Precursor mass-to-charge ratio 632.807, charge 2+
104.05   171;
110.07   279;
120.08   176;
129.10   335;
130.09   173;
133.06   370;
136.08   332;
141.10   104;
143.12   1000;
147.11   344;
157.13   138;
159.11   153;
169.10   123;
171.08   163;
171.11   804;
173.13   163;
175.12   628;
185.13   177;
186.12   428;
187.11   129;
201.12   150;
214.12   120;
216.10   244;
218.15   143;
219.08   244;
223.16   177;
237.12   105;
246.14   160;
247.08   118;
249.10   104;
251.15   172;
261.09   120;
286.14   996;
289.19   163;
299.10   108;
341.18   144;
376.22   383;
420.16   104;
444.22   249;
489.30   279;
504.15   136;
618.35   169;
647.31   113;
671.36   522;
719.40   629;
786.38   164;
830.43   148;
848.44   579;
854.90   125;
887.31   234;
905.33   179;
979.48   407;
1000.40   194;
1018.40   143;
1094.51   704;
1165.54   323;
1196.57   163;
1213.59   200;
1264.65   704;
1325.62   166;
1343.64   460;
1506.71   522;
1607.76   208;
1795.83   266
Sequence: VADMETELSAAK
Reliability: 99%
Modified residues: none
Chemical formula: C52H89N13O21S
Monoisotopic mass: 1263.6017 Da
Matched intensity: 47%
Protein match: Uncharacterized protein (SMACR_03465, A0A8S8ZXP4)
Observed mass: 1263.599 Da
Order not fixed by the main ion series: none
Assignments: [(147.11, "y1"), (218.15, "y2"), (289.19, "y3"), (376.22, "y4"), (489.30, "y5"), (618.35, "y6"), (719.40, "y7"), (848.44, "y8"), (979.48, "y9"), (1094.51, "y10"), (1165.54, "y11"), (171.11, "b2"), (286.14, "b3"), (129.10, "y1-H2O"), (130.09, "y1-NH3"), (201.12, "y2-NH3"), (830.43, "y8-H2O"), (143.12, "a2"), (219.08, "int DM-CO"), (247.08, "int DM"), (261.09, "int ME"), (104.05, "M immonium")]

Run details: Organism(s): Sordaria macrospora. Conditions of this sample: material: mycelium; medium: Sordaria Westergaard's medium with 50 nM biotin and 40 mg/L arginine; time: 4 days growth; treatment: biotin boost 10 µM, 30 min; extract: biotin affinity purification (Strep-Tactin). Cleavage enzyme: trypsin. For these measurements the instrument was Q Exactive HF. The peak lists were processed by MaxQuant, which moves fragments of known charge to their 1+ m/z.